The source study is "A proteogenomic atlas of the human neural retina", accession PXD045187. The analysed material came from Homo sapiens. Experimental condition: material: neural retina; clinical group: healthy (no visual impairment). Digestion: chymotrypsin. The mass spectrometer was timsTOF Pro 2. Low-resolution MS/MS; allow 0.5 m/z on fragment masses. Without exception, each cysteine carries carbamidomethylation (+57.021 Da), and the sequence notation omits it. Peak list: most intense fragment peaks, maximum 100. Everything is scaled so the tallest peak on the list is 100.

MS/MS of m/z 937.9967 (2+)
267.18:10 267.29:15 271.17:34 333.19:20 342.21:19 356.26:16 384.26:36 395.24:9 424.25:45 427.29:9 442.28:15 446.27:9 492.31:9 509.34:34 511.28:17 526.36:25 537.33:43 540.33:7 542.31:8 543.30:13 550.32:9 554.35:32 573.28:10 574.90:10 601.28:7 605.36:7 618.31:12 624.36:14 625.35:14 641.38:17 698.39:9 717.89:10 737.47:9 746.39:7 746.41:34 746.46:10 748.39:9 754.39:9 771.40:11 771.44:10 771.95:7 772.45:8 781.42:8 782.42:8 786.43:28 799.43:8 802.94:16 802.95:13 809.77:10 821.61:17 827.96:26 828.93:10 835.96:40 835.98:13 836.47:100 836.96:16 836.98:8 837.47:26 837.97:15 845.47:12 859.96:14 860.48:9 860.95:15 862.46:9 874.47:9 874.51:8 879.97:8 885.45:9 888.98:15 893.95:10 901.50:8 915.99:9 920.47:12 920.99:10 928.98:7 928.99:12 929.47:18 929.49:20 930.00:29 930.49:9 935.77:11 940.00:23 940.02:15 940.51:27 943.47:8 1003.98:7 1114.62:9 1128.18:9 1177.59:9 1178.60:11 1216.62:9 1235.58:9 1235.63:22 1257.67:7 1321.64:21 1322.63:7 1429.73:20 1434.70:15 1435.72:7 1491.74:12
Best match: VGNLGISGTTTKKGDLQW
P(correct): 0.99
Molecular formula: C82H135N23O27; Calculated monoisotopic mass: 1873.9898 Da; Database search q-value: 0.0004; Protein match: Clathrin coat assembly protein AP180 (SNAP91, O60641); Protein positions: 765-782; Species: Homo sapiens; Precursor neutral mass: 1873.979 Da; Residues whose order the peaks leave open: V1-G2, G14-D15
Interpreted peaks: b3 at 271.17 | y2 at 333.19 | a4 at 356.26 | b4 at 384.26 | b5-NH3 at 424.25 | y3 at 446.27 | a6 at 526.36 | b6-NH3 at 537.33 | y4-H2O at 543.30 | b6 at 554.35 | y5-NH3 at 601.28 | y5 at 618.31 | b7-NH3 at 624.36 | b7 at 641.38 | b8 at 698.39 | y13++ at 717.89 | y6 at 746.41 | b16++ at 771.95 | b9-H2O at 781.42 | b9 at 799.43 | y15++ at 802.94 | b17++ at 835.96 | y16++ at 859.96 | y7 at 874.47 | precursor-H2O++ at 928.99 | y10 at 1177.59 | y11-H2O at 1216.62 | b13 at 1257.67 | y12 at 1321.64 | y12 isotope at 1322.63 | b15 at 1429.73 | y13 at 1434.70 | y13 isotope at 1435.72 | y14 at 1491.74